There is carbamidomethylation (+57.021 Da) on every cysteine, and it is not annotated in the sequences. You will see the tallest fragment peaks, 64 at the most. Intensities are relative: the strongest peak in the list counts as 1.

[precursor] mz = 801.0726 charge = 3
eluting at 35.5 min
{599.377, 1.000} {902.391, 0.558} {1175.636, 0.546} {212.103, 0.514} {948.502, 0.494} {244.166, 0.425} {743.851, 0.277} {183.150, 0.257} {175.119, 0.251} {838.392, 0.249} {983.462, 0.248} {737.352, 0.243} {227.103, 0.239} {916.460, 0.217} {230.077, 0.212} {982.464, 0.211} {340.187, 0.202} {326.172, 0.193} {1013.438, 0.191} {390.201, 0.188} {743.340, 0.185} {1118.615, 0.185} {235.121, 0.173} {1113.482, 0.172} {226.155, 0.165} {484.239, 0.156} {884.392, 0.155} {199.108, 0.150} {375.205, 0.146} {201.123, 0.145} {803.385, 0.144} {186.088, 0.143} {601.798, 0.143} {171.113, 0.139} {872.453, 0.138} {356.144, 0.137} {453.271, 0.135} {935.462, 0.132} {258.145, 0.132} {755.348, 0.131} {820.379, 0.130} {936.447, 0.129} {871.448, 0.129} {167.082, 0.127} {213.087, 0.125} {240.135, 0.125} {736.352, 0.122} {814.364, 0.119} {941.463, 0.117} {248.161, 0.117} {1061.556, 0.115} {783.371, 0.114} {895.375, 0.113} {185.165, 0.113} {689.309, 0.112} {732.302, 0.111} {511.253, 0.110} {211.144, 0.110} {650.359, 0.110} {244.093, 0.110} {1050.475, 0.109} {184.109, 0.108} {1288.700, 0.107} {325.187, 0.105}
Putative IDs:
#1 KPEEPSSM(ox)PNLGGLFSDPELLK | 0.90
Chemical formula: C106H169N25O36S | Bond coverage: 9 of 21 | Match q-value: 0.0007 | Protein: STI1 domain-containing protein (M513_06998, A0A085N6T5) | Residues: 263-284 | Residues whose order the peaks leave open: K1-P2, P5-S7, P9-N10, G13-L14, F15-D17, P18-K22
Marked peaks: 599.377 y5, 948.502 y8, 1118.615 y10, 1175.636 y11, 1288.700 y12, 226.155 b2, 484.239 b4, 755.348 b7, 902.391 b8, 1113.482 b10, 737.352 b7-H2O, 838.392 b8-CH4SO, 884.392 b8-H2O, 325.187 internal PNL, 340.187 internal PEL, 356.144 internal PEE, 375.205 internal GGLF, 453.271 internal PELL

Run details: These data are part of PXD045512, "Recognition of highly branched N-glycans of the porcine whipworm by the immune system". Sampled organism(s): Trichuris suis. The proteins were cleaved with trypsin. Instrument | Q Exactive.